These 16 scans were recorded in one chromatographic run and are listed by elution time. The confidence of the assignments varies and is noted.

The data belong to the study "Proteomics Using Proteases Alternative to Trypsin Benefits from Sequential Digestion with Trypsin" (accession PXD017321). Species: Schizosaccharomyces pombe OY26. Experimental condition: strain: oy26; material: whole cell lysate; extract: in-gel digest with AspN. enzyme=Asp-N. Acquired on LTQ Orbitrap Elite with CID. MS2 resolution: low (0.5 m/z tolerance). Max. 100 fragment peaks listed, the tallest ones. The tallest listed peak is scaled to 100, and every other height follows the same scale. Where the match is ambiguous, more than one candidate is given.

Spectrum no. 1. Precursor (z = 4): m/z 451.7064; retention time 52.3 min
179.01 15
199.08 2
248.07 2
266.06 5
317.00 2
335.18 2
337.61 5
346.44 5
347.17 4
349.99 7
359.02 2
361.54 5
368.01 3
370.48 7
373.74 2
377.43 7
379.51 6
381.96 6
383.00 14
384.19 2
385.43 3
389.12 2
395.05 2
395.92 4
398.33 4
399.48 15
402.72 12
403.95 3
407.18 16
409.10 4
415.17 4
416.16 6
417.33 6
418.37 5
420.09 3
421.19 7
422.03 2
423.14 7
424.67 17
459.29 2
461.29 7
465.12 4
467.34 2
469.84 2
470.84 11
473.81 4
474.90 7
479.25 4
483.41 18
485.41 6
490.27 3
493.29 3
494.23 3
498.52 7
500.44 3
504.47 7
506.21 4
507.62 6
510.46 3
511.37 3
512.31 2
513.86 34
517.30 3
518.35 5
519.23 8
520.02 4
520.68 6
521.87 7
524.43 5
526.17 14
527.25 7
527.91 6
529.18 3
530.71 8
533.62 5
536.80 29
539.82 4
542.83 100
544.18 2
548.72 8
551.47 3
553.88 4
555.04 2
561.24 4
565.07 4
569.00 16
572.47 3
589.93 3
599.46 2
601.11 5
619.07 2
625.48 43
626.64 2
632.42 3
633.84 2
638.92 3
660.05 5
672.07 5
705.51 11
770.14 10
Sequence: DRRQAHLC[+57.0215]VLC[+57.0215]ESC[+57.0215]
Certainty: 99%
Precursor error: -0.5 ppm
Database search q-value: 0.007
What each peak is: y1 = 179.01, y2 = 266.06, b6(2+) = 383.00, b11(3+) = 470.84, b12(3+) = 513.86, b13(3+) = 542.83, b9(2+) = 569.00, b10(2+) = 625.48, b11(2+) = 705.51, b12(2+) = 770.14

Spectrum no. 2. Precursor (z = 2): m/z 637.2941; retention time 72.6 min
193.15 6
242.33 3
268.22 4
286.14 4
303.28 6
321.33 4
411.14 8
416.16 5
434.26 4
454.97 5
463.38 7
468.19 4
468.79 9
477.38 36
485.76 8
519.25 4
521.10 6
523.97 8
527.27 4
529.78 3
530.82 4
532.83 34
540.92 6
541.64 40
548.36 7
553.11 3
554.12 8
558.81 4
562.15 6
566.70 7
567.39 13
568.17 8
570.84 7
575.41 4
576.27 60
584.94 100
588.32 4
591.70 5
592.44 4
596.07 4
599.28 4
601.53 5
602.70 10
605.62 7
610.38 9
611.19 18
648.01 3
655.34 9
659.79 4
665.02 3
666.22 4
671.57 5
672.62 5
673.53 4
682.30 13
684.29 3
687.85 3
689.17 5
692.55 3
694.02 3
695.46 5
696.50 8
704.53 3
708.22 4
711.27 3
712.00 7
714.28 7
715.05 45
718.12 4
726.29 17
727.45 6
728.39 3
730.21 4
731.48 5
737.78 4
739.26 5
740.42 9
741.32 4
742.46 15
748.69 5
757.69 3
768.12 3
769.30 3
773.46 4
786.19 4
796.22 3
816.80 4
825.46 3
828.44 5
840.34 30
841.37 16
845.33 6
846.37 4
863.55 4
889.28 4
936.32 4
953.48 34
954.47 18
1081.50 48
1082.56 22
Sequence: DASHPFANLQSS
Certainty: 99%
Precursor error: +0.1 ppm
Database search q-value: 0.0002
Species: Schizosaccharomyces pombe
What each peak is: y2 = 193.15, b4 = 411.14, y4-H2O = 416.16, y4 = 434.26, b9(2+) = 477.38, y5 = 548.36, b11(2+) = 584.94, b6 = 655.34, b7-H2O = 708.22, b7 = 726.29, b7 isotope = 727.45, b8 = 840.34, b8 isotope = 841.37, b9 = 953.48, b9 isotope = 954.47, b10 = 1081.50, b10 isotope = 1082.56

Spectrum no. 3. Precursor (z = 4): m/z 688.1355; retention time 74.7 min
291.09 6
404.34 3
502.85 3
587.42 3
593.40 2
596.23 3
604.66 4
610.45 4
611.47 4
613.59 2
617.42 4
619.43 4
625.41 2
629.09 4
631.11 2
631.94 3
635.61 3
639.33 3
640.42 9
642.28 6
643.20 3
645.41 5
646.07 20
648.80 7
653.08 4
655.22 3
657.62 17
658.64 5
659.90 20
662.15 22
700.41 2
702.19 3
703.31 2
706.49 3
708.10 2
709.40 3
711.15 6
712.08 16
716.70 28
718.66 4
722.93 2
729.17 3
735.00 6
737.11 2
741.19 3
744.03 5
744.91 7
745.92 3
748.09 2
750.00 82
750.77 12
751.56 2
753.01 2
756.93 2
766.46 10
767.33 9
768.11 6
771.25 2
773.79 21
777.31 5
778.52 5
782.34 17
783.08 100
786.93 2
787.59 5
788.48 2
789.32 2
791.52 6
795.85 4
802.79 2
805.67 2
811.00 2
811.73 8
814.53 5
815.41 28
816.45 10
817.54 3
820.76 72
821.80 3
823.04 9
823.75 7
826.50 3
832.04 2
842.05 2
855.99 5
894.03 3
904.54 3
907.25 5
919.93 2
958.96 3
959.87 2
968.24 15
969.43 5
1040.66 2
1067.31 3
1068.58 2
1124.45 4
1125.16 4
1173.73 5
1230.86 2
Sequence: DRLLFAVPKKGRLYESC[+57.0215]VNVLKGS
Certainty: 98%
Precursor error: +0.7 ppm
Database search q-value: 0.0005
Species: Schizosaccharomyces pombe
What each peak is: y17(3+) = 646.07, b18(3+) = 712.08, y7 or b6 = 716.70, b19(3+) = 750.00, b20(3+) = 783.08, b21(3+) or b14-H2O(2+) = 820.76, y17(2+) = 968.24

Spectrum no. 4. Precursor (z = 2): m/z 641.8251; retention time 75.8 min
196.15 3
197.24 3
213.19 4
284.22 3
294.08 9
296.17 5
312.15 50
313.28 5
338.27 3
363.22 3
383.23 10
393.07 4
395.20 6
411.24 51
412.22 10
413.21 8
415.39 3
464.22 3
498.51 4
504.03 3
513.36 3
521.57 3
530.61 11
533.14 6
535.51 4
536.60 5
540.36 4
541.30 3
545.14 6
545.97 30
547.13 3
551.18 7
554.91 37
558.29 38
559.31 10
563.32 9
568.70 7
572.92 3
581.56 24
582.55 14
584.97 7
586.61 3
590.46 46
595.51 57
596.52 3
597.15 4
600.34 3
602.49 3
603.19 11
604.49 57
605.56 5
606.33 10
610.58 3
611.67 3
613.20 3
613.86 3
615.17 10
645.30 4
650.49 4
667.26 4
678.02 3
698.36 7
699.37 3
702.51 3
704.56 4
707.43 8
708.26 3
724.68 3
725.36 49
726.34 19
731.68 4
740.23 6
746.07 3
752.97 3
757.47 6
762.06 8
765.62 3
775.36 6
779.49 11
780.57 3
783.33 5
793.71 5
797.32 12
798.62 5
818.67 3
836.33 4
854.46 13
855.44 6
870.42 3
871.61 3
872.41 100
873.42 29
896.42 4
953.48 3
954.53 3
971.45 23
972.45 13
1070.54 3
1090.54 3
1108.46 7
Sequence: DPVVFSPQHTVG
Certainty: 99%
Precursor error: +0.2 ppm
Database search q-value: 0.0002
Species: Schizosaccharomyces pombe
What each peak is: b2 = 213.19, a3 = 284.22, b3-H2O = 294.08, b3 = 312.15, a4 = 383.23, y4-H2O = 395.20, b4 = 411.24, b4 isotope = 412.22, y4 = 413.21, b5-H2O = 540.36, b10(2+) = 554.91, b5 = 558.29, b5 isotope = 559.31, b11(2+) = 604.49, b6 = 645.30, y7-H2O = 707.43, y7 = 725.36, y7 isotope = 726.34, y8-H2O = 854.46, b8 = 870.42, y8 = 872.41, y8 isotope = 873.42, y9-H2O = 953.48, y9 = 971.45, y9 isotope = 972.45, y10 = 1070.54, b10-H2O = 1090.54, b10 = 1108.46

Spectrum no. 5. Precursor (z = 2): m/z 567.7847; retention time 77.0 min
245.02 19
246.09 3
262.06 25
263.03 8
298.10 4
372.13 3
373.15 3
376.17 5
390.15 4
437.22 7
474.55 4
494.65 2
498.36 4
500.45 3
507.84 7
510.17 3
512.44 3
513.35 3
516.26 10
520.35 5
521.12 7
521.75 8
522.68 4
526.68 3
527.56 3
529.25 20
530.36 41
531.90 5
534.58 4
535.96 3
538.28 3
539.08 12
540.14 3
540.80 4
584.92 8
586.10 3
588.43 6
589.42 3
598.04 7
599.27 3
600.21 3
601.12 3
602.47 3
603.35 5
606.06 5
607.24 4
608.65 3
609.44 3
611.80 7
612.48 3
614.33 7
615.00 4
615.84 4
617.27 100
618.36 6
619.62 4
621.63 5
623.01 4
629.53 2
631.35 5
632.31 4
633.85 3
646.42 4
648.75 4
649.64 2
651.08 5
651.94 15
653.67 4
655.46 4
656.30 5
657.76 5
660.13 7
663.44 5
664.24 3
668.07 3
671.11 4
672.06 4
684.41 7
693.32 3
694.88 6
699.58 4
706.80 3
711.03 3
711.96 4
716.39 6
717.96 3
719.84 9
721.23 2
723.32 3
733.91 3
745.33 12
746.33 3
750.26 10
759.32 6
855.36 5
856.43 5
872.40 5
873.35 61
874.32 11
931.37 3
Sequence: DM[+15.9949]IKQLQWG
Certainty: 99%
Precursor error: +0.8 ppm
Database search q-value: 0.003
Species: Schizosaccharomyces pombe
What each peak is: b2-H2O = 245.02, y2 = 262.06, b3 = 376.17, y3 = 390.15, b8(2+) = 530.36, y5 = 631.35, b6 = 745.33, b6 isotope = 746.33, y6 = 759.32, b7 = 873.35, b7 isotope = 874.32

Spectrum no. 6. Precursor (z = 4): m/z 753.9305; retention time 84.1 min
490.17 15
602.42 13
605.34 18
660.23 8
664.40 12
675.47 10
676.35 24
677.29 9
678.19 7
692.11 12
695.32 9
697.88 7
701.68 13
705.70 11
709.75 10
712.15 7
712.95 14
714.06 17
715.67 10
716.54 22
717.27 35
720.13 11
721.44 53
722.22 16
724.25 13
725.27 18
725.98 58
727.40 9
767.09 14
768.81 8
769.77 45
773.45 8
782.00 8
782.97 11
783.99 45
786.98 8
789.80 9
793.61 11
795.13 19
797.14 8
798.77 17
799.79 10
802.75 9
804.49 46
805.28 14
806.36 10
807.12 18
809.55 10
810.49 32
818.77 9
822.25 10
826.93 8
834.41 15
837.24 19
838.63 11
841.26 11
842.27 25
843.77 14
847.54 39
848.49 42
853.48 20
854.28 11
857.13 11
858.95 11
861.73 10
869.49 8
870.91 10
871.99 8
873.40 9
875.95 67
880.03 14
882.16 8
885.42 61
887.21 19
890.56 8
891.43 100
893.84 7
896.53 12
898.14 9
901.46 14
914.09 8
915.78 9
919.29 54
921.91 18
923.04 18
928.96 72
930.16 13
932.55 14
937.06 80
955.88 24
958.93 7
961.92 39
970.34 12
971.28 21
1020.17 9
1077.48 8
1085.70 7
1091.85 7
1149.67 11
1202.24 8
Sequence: DNLEIVKKRLNRPLTYSEKILYGHL
Certainty: 98%
Precursor error: +0.3 ppm
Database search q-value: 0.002
Species: Schizosaccharomyces pombe
What each peak is: y5 = 602.42, y20(3+) = 810.49, y23(3+) = 928.96, y16(2+) = 958.93, b18(2+) = 1085.70, b19(2+) = 1149.67

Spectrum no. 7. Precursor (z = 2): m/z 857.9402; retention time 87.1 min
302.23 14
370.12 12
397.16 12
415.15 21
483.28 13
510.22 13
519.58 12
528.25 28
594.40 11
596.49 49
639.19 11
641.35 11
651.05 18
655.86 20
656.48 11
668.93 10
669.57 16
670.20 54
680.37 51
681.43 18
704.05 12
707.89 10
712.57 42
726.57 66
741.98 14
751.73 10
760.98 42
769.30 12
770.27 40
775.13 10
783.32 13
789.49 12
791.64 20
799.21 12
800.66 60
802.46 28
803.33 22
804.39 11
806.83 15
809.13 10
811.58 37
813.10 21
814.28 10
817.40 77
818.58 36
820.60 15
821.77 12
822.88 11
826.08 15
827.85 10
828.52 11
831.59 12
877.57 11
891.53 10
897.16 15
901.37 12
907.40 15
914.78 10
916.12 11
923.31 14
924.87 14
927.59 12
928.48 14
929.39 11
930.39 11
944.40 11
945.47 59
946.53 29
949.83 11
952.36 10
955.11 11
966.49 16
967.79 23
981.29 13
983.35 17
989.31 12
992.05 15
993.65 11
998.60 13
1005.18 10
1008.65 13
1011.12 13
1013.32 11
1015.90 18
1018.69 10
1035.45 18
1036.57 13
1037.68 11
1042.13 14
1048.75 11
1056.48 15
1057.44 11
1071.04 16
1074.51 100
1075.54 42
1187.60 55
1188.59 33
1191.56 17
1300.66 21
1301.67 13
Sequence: DGELLIEQHRFLSTG
Certainty: 99%
Precursor error: -1.6 ppm
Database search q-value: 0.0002
Species: Schizosaccharomyces pombe
What each peak is: b4-H2O = 397.16, b4 = 415.15, b5-H2O = 510.22, b5 = 528.25, y10(2+) = 594.40, b10(2+) = 596.49, b6 = 641.35, y6 = 680.37, y6 isotope = 681.43, b12(2+) = 726.57, b7 or b13(2+) = 770.27, y14(2+) = 800.66, y7 = 817.40, y7 isotope = 818.58, y8-NH3 = 928.48, y8 = 945.47, y8 isotope = 946.53, b9 = 1035.45, b9 isotope = 1036.57, y9-H2O = 1056.48, y9 = 1074.51, y9 isotope = 1075.54, y10 = 1187.60, y10 isotope = 1188.59, b10 = 1191.56, y11 = 1300.66, y11 isotope = 1301.67

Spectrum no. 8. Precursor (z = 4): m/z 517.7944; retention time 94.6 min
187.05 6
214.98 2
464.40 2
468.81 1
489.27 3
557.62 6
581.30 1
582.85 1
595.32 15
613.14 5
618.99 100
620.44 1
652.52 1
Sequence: DVALVRHIVETFKKNEGL
Certainty: 90%
Precursor error: +0.4 ppm
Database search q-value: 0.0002
Species: Schizosaccharomyces pombe
What each peak is: a2 = 187.05, y15(3+) = 595.32, y16(3+) = 618.99

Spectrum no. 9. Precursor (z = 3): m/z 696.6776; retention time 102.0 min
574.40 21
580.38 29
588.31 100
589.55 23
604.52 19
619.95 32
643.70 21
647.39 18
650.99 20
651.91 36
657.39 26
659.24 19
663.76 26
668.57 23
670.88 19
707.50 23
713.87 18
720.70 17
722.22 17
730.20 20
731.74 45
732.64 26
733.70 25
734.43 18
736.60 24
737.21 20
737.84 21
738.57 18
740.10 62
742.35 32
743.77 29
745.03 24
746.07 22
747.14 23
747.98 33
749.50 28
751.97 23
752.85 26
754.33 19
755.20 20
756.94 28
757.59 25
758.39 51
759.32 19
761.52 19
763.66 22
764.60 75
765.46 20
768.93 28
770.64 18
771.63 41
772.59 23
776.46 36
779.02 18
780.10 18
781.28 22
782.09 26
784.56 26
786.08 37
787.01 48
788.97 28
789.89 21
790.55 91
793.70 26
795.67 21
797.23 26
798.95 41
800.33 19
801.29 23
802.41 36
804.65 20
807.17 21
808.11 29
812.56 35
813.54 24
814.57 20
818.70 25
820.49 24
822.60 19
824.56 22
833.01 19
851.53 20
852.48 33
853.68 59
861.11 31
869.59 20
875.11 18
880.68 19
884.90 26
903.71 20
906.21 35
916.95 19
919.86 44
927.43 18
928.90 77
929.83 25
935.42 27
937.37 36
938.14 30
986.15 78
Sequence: DVMEVNPLLGNEEEAKTTV
Certainty: 90%
Precursor error: +0.8 ppm
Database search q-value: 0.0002
Species: Schizosaccharomyces pombe
What each peak is: y8 = 906.21, y17(2+) = 937.37, b18(2+) = 986.15

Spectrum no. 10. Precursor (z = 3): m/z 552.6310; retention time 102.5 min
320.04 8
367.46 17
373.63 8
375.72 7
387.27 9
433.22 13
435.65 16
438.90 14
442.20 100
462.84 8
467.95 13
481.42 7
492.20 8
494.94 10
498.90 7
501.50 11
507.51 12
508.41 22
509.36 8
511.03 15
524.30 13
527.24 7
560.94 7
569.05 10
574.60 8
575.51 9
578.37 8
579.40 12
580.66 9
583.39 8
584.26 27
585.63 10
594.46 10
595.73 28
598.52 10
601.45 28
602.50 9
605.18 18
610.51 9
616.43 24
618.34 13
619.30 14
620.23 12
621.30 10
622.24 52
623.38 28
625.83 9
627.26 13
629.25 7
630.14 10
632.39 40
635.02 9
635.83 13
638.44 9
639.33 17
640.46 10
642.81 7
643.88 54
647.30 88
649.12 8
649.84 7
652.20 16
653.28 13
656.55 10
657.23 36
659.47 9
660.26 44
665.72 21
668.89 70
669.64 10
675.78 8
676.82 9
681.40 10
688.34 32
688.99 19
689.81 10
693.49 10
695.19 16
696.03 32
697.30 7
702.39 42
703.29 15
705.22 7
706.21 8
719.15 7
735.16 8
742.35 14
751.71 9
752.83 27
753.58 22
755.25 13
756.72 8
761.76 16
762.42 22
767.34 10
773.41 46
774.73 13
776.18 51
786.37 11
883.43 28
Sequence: DGFVKILPYDRVFS
Certainty: 99%
Precursor error: -0.4 ppm
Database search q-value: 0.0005
Species: Schizosaccharomyces pombe
What each peak is: b3 = 320.04, b7(2+) = 387.27, y7(2+) = 442.20, y8(2+) = 498.90, y4 or b9-H2O(2+) = 508.41, y10(2+) = 619.30, b6 = 660.26, y11(2+) = 668.89, b12(2+) = 702.39, b7 = 773.41, b13(2+) = 776.18, y6 = 786.37, y7 = 883.43

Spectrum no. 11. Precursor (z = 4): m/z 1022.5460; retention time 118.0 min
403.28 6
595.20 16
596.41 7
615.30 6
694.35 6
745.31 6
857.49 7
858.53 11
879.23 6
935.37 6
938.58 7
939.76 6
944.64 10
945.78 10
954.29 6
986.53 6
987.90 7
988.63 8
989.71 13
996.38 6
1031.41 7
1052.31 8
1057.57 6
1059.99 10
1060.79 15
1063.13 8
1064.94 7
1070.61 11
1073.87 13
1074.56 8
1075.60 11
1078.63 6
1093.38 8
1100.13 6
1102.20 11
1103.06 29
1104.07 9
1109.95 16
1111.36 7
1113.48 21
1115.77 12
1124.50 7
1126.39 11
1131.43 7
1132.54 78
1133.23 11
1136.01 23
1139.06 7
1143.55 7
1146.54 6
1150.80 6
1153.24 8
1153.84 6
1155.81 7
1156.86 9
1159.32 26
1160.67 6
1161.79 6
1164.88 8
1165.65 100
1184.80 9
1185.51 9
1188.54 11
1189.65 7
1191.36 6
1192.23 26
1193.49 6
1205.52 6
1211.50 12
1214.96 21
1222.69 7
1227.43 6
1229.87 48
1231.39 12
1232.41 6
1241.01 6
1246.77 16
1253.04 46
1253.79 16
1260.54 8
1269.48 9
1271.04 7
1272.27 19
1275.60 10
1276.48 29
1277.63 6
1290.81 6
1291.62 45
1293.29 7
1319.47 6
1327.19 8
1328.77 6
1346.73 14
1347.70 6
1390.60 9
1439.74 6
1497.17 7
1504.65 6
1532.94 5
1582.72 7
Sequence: DFANFVGPVIHQASFNKLKKVLESAASDSEIEVLAGGKA
Certainty: 90%
Precursor error: +3.0 ppm
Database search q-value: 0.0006
Species: Schizosaccharomyces pombe
What each peak is: y5 = 403.28, b5 or y12(2+) = 595.20, b6 = 694.35, y9 = 857.49, y10 = 986.53, y20(2+) = 987.90, b10 = 1060.79, y11 = 1073.87, y12 = 1188.54, y12 isotope = 1189.65, b35(3+) = 1253.04, y13 = 1275.60, y14-H2O = 1328.77, y14 = 1346.73, y14 isotope = 1347.70

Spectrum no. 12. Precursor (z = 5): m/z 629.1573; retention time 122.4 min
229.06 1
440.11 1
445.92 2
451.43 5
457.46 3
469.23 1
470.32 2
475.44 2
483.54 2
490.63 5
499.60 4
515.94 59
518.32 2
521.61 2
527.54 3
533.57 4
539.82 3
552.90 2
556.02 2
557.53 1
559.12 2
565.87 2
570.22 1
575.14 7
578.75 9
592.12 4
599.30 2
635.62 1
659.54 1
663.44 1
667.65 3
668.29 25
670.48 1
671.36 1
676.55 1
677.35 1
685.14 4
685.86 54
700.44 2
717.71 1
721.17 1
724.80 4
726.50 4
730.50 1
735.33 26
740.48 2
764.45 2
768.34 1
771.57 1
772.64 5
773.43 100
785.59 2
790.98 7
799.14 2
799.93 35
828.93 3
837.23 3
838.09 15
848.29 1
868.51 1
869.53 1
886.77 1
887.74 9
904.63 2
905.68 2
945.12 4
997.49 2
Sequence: DKLLSLTKAANVDVEPIWATIFAKALEGK
Certainty: 90%
Precursor error: +0.5 ppm
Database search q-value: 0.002
What each peak is: b4 = 470.32, y14(3+) = 515.94, b11(2+) = 578.75, y12(2+) = 668.29, b13(2+) = 685.86, b14(2+) = 735.33, y14(2+) = 773.43, b15(2+) = 799.93, b17(2+) = 904.63

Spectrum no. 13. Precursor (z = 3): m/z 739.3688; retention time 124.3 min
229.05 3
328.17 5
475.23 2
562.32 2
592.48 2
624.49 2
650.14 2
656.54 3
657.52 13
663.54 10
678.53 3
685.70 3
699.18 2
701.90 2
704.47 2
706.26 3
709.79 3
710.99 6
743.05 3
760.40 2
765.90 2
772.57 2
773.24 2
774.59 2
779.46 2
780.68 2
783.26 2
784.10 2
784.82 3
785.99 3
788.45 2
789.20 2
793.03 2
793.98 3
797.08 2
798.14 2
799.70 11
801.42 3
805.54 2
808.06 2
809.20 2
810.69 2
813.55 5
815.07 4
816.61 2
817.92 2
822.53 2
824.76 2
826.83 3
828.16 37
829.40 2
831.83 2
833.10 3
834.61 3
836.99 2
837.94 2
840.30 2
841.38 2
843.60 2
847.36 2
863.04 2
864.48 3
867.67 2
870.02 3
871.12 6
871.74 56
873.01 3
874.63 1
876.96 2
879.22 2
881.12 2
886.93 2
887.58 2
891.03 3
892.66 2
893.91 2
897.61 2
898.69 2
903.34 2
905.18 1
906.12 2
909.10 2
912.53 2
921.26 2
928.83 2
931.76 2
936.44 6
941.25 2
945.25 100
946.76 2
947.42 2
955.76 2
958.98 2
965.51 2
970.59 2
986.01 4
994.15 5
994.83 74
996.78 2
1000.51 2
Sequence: DIVFSGLDADFAGEIEKSFR
Certainty: 99%
Precursor error: +2.2 ppm
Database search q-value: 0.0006
Species: Schizosaccharomyces pombe
What each peak is: b2 = 229.05, b3 = 328.17, b5 = 562.32, y18-H2O(3+) = 657.52, y18(3+) = 663.54, y13(2+) = 743.05, y14(2+) = 799.70, y15(2+) = 828.16, y16(2+) = 871.74, y17(2+) = 945.25, y18(2+) = 994.83

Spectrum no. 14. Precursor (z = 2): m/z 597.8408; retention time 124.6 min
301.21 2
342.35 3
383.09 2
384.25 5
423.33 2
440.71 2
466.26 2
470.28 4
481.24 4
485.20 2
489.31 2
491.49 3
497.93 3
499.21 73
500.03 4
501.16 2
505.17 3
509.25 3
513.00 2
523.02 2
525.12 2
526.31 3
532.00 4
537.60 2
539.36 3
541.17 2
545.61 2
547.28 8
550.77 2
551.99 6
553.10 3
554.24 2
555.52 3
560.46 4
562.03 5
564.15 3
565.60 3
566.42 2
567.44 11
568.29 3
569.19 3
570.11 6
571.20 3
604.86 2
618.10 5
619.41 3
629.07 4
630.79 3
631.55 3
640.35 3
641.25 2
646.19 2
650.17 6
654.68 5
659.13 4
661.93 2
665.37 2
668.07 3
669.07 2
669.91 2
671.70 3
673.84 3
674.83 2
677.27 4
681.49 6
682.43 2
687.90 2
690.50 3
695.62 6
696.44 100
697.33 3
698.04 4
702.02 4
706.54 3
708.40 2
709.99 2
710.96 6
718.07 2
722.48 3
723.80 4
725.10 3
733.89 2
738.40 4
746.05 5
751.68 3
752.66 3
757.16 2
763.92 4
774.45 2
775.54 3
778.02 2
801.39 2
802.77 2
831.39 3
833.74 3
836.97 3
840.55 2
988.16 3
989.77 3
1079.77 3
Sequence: DLQILISPAGAP
Certainty: 30%
What each peak is: b4 = 470.28, y6-H2O = 481.24, y6 = 499.21, y6 isotope = 500.03, b6 = 696.44, b6 isotope = 697.33

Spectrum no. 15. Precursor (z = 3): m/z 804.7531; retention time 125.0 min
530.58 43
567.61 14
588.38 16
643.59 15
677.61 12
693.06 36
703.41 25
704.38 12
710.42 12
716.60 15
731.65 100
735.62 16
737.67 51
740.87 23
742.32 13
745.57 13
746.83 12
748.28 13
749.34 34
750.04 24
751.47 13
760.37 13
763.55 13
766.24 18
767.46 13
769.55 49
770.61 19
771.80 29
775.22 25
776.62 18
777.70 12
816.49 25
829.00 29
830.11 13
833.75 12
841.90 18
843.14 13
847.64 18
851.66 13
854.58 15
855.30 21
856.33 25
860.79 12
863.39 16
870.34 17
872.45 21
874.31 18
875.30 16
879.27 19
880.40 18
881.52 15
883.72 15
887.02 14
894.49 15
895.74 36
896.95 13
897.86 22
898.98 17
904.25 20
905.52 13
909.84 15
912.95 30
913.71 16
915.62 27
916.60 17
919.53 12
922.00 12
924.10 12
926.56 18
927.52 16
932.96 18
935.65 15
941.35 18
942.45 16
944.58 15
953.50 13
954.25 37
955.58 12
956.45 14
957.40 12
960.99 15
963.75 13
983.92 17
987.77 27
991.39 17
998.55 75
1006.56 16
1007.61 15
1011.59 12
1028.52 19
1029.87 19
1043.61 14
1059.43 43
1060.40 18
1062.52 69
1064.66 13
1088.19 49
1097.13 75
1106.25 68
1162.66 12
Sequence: [+42.0106]-M[+15.9949]DKHFINDPEVLVLDGLKSLA
Certainty: 98%
Precursor error: -1.3 ppm
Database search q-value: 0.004
Species: Schizosaccharomyces pombe
What each peak is: b8(2+) = 530.58, y6 = 588.38, y13(2+) = 677.61, b11(2+) = 693.06, y7 = 703.41, y7 isotope = 704.38, b19(3+) = 737.67, b12(2+) = 749.34, y8 = 816.49, b15(2+) = 912.95, y9 = 915.62, y9 isotope = 916.60, y17(2+) = 922.00, b7 = 944.58, y10 = 1028.52, b8 = 1059.43, b8 isotope = 1060.40, b18(2+) = 1062.52

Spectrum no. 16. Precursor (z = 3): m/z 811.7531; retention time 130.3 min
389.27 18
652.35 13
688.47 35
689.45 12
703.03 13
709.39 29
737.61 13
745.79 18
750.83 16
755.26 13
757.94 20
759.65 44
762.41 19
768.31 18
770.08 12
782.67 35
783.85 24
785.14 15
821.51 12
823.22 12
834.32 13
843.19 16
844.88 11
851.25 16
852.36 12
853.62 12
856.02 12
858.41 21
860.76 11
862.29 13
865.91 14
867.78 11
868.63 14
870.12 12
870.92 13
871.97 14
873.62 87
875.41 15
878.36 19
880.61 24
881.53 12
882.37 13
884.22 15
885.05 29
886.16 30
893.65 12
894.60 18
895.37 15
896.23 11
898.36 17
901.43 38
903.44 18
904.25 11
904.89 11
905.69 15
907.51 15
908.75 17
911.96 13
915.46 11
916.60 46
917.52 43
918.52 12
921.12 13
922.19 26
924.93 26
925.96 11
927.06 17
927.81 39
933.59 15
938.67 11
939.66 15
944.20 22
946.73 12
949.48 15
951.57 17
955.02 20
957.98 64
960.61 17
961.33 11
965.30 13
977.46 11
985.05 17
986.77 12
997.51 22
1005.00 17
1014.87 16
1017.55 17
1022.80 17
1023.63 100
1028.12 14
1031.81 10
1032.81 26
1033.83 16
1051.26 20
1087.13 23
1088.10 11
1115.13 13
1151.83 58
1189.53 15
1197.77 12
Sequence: DVMNMEKEIVNLTPMSVIKEI
Certainty: 99%
Precursor error: +0.4 ppm
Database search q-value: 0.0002
Species: Schizosaccharomyces pombe
What each peak is: y3 = 389.27, b11(2+) = 652.35, y6 = 688.47, y6 isotope = 689.45, b13(2+) = 759.65, b15(2+) = 873.62, y8 = 916.60, y16(2+) = 922.19, b8 = 977.46, y9 = 1017.55, b19(2+) = 1087.13, b20(2+) = 1151.83, b10 = 1189.53